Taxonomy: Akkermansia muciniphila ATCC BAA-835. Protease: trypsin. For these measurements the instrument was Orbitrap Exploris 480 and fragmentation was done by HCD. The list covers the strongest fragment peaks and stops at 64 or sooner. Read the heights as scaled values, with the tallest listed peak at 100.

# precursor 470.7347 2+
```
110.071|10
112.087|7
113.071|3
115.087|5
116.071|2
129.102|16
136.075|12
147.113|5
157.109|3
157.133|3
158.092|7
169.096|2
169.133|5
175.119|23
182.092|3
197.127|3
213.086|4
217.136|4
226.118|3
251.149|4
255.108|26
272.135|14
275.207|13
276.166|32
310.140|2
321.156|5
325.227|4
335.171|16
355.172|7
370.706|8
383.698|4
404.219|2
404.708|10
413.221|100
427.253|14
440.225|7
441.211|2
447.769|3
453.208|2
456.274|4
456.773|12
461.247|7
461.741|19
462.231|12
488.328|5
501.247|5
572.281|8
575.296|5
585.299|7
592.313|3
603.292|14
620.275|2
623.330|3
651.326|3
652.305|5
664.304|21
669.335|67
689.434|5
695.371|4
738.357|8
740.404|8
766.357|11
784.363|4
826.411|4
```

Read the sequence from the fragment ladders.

Precursor at m/z 470.7347 and 2+, hence neutral mass 939.455 Da.

Beginning at water plus a proton (19.018), read the y ions from the C-terminus:
y1 175.119: +156.101 = R
y3 501.247: +326.128 = a gap consistent with Y + Y
y4 572.281: +71.034 = A
y5 669.335: +97.054 = P
The whole peptide (MH+) lies 271.13 above the last y ion, matching a gap consistent with D + R

b ladder from the N-terminus, baseline proton = 1.007:
b2 272.135: +271.128 = a gap consistent with D + R
b4 440.225: +168.090 = a gap consistent with A + P
b5 603.292: +163.067 = Y
b6 766.357: +163.065 = Y
Last b ion to whole peptide (MH+, less water): 156.09 = R

These singly charged ions give only part of the sequence: <gap 271.128>PAYYR.

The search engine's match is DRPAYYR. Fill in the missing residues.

The gap of 271.128 is DR, calculated 271.128.
Calculated mass 939.456 Da; observed 939.455 Da.

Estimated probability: 99%
Fragment ions:
y1: 175.119
y3: 501.247
y4: 572.281
y5: 669.335
y5(2+): 335.171
y6(2+): 413.221
b2: 272.135
b4: 440.225
b5: 603.292
b6: 766.357
y1-H2O: 157.109
y1-NH3: 158.092
y2-NH3: 321.156
y5-NH3: 652.305
y6-NH3(2+): 404.708
b2-NH3: 255.108
a5: 575.296
a6: 738.357
PA internal: 169.096
R-NH3 immonium: 112.087
Y immonium: 136.075